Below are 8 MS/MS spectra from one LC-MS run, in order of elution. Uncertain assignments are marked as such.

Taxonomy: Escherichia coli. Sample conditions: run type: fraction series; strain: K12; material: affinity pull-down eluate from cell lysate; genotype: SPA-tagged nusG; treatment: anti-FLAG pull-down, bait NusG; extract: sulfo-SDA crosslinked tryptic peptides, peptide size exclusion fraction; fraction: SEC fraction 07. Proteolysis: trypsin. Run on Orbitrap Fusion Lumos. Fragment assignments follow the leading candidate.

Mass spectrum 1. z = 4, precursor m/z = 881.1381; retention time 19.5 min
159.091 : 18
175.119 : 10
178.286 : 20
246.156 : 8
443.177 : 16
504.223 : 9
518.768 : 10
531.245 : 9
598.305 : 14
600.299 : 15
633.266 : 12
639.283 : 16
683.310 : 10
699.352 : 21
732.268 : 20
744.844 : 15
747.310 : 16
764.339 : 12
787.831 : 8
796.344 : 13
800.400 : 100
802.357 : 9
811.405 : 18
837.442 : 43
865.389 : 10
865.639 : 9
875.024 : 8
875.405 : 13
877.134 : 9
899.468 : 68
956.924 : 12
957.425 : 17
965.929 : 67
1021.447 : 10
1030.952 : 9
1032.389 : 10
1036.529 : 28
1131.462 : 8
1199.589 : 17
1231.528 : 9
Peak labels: [(159.09, "Imm-W"), (175.12, "y1"), (246.16, "y2"), (443.18, "internal PTED"), (504.22, "b4"), (518.77, "y9(2+)"), (531.25, "b8(2+)"), (598.31, "y5"), (600.30, "y10(2+)"), (633.27, "b5"), (639.28, "b10(2+)"), (683.31, "b6-CH4SO"), (699.35, "y6"), (744.84, "y13(2+)"), (747.31, "b6"), (787.83, "b13-NH3(2+)"), (796.34, "b13(2+)"), (800.40, "y7"), (802.36, "y14(2+)"), (811.41, "b7-CH4SO"), (875.02, "b22(3+)"), (875.41, "b7"), (899.47, "y8"), (956.92, "y17-H2O(2+)"), (957.43, "y17-H2O(2+)+i"), (965.93, "y17(2+)"), (1021.45, "y18-H2O(2+)"), (1036.53, "y9"), (1199.59, "y10")]
Proposed peptide: RM[+15.9949]AEENKWTDNAEPTEDSSDYHVTTSQHAR
Confidence in the match: 0.99
Calculated mass: 3520.5186 Da
Error: +1.3 ppm

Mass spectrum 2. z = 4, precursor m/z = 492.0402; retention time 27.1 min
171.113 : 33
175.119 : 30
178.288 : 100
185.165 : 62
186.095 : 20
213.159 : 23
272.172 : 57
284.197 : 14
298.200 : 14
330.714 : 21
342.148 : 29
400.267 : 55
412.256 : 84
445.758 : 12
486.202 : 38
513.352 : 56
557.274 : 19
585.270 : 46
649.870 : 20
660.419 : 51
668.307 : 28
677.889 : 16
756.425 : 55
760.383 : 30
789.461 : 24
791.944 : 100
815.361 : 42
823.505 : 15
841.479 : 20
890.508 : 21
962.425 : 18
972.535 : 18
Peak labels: none made
Proposed peptide: unknown

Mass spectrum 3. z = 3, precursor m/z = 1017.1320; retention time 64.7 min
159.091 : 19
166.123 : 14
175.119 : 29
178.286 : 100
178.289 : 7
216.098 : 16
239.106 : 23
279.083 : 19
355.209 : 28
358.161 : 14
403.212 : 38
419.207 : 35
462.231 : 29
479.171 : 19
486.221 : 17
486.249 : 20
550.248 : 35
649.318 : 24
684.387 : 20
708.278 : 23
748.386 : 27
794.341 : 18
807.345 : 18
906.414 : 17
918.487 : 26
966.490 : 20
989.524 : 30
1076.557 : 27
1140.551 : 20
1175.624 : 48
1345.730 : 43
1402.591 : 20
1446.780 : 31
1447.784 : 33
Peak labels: [(175.12, "y1"), (279.08, "b2"), (358.16, "internal IED"), (403.21, "y3"), (486.22, "internal QIED"), (486.25, "y4-CH4SO"), (550.25, "y4"), (649.32, "y5"), (684.39, "y6-CH4SO"), (748.39, "y6"), (794.34, "b7"), (918.49, "y8-CH4SO"), (989.52, "y9-CH4SO"), (1076.56, "y10-CH4SO"), (1140.55, "y10")]
Proposed peptide: MM[+15.9949]LTDSVSSVQIEDAASQSAAYVVM[+15.9949]PMR
Confidence in the match: 0.40
Competing matches: M[+15.9949]MLTDSVSSVQIEDAASQSAAYVVM[+15.9949]PMR (0.35); MM[+15.9949]LTDSVSSVQIEDAASQSAAYVVMPM[+15.9949]R (0.05); another sequence or form (0.20)
Positional isomers that this scan does not fully resolve.

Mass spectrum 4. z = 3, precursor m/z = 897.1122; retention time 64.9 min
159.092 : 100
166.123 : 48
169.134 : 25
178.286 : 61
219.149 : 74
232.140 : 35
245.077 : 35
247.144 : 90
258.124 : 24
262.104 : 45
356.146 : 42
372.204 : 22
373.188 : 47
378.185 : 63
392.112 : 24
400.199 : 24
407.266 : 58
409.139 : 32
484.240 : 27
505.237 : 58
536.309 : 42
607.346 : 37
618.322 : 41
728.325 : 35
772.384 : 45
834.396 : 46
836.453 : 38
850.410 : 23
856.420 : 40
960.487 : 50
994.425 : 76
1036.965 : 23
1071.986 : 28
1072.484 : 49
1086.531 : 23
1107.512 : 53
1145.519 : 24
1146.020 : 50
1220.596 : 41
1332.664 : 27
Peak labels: none made
Proposed peptide: no reliable match

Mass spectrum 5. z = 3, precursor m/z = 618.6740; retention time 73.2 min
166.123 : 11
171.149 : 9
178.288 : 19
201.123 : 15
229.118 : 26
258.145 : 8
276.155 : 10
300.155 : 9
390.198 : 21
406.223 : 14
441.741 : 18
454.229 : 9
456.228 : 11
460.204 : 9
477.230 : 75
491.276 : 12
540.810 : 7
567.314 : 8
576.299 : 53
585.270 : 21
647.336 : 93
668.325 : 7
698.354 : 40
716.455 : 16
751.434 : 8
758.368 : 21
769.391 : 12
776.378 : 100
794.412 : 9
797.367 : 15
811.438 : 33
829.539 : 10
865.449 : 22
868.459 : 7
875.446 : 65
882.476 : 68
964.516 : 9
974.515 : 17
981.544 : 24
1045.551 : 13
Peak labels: none made
Proposed peptide: unknown

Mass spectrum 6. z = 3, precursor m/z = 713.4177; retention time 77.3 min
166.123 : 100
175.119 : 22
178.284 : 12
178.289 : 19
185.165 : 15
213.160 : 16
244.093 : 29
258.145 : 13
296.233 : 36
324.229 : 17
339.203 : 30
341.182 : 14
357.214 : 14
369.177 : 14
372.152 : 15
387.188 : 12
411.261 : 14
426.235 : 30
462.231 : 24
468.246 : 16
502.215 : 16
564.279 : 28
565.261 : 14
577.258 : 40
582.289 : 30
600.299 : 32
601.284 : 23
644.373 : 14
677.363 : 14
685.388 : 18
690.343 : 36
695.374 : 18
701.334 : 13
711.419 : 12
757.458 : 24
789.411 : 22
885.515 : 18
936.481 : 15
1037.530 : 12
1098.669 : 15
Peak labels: [(175.12, "y1"), (185.17, "a2"), (213.16, "b2"), (644.37, "y5"), (757.46, "y6"), (885.52, "y7")]
Proposed peptide: VLVIC[+57.0215]AK[+42.0106]AATALQLEQVLR
Confidence in the match: 0.90
Calculated mass: 2137.2293 Da
Error: +0.9 ppm

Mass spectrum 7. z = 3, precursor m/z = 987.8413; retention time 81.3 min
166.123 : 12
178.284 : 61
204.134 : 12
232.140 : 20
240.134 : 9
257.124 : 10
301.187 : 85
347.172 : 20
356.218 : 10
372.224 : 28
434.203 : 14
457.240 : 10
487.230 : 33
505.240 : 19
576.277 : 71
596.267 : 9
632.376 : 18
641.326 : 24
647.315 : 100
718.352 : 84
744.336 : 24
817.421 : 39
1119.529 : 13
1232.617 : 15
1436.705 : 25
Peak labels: [(204.13, "y2"), (257.12, "internal QAG"), (301.19, "y3"), (372.22, "y4"), (596.27, "b7-NH3"), (632.38, "y6"), (744.34, "b8")]
Proposed peptide: AVAEGANMPTTIEATELFQQAGVLFAPGK
Confidence in the match: 0.60
Competing matches: another sequence or form (0.40)

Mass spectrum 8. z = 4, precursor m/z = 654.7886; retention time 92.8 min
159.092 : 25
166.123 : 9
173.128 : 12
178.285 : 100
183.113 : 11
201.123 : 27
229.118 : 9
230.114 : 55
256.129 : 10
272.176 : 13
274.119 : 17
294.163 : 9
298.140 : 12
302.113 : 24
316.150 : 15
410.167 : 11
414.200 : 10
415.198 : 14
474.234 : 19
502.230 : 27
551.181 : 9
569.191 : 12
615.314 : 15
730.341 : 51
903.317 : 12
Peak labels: none made
Proposed peptide: no peptide assigned